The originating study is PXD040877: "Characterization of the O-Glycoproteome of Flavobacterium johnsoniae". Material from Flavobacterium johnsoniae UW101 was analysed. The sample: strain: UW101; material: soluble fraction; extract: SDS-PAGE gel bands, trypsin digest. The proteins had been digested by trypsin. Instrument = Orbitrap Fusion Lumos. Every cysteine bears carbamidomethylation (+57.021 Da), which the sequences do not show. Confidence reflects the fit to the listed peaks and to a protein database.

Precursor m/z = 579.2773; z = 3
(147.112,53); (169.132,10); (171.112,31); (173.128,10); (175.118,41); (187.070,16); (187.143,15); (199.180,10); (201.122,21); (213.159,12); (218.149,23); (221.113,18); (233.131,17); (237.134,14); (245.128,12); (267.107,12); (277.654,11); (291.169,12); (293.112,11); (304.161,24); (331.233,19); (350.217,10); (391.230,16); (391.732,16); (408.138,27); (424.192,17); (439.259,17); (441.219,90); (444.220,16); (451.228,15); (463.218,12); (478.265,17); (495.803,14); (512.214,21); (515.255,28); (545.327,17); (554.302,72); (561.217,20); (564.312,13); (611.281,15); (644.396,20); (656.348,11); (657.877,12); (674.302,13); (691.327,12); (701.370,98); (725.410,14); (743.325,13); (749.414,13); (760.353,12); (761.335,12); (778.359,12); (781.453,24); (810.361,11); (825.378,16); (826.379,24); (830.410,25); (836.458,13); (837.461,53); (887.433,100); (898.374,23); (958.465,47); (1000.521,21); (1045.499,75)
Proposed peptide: [Acetyl]-KYEDISAGEFLHER (confidence 90%)
Precursor mass error: -6.5 ppm
Matched intensity: 56%
Source protein: 2OG-Fe(II) oxygenase (Fjoh_2839, A5FG14)
Protein positions: 294-307
Taxon: Flavobacterium johnsoniae
Measured neutral mass: 1734.810 Da
Stretches of unproven order: Y2-E3, D4-I5
What each peak is: 171.11 -> b1, 173.13 -> internal-IS-CO, 175.12 -> y1, 187.07 -> internal-GE, 201.12 -> internal-IS, 221.11 -> y3(2+), 267.11 -> internal-HE, 277.65 -> y4(2+), 293.11 -> internal-YE, 304.16 -> y2, 408.14 -> internal-YED, 424.19 -> y3-NH3, 441.22 -> y3, 444.22 -> y7(2+), 463.22 -> b3, 554.30 -> y4, 561.22 -> b4-NH3, 674.30 -> b5-NH3, 691.33 -> b5, 701.37 -> y5, 760.35 -> b6-H2O, 761.34 -> b6-NH3, 778.36 -> b6, 830.41 -> y6, 887.43 -> y7, 958.47 -> y8, 1045.50 -> y9